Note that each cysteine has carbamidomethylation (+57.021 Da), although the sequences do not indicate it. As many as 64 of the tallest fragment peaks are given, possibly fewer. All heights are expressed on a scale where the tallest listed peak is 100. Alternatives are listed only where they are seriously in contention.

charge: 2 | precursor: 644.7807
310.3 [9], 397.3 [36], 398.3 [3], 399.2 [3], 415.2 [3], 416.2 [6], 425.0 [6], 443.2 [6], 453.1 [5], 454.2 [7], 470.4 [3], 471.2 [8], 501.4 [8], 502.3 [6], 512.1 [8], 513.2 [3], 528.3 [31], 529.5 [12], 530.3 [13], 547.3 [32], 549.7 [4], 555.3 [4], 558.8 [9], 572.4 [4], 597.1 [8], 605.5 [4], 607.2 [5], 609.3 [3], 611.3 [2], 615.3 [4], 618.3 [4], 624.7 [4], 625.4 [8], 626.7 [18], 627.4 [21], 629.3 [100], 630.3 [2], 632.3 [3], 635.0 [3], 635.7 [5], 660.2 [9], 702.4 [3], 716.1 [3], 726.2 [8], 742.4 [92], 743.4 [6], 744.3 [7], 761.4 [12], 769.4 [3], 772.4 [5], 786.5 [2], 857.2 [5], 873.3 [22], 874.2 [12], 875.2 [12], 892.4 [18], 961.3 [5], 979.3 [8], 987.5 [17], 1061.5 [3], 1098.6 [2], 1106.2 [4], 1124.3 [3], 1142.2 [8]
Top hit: GDENMITMSYK (very strong, 99%)
Chemical formula: C53H85N13O20S2
Precursor mass error: -0.5 ppm
Bond coverage: 8 of 10
Observed mass: 1287.547 Da
Residues the ladder does not order: G1-D2, Y10-K11
Fragment annotation: y2 310.3, y3 397.3, y3 isotope 398.3, b4 416.2, y4 528.3, y4 isotope 529.5, b5-NH3 530.3, b5 547.3, y9 2+ 558.8, y5-H2O 611.3, y5 629.3, y5 isotope 630.3, a6 632.3, b6 660.2, y6 742.4, b7-NH3 744.3, b7 761.4, y7 873.3, y7 isotope 874.2, b8 892.4, y8 987.5, y9-H2O 1098.6

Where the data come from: The analysed material came from Oryza sativa. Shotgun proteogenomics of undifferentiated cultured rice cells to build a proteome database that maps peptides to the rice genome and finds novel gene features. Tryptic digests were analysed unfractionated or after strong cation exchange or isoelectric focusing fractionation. Sample conditions: material: undifferentiated cultured cells; extract: tryptic digest. Cleavage enzyme: trypsin. MS/MS acquired on LTQ Orbitrap. Fragment tolerance: 0.5 m/z.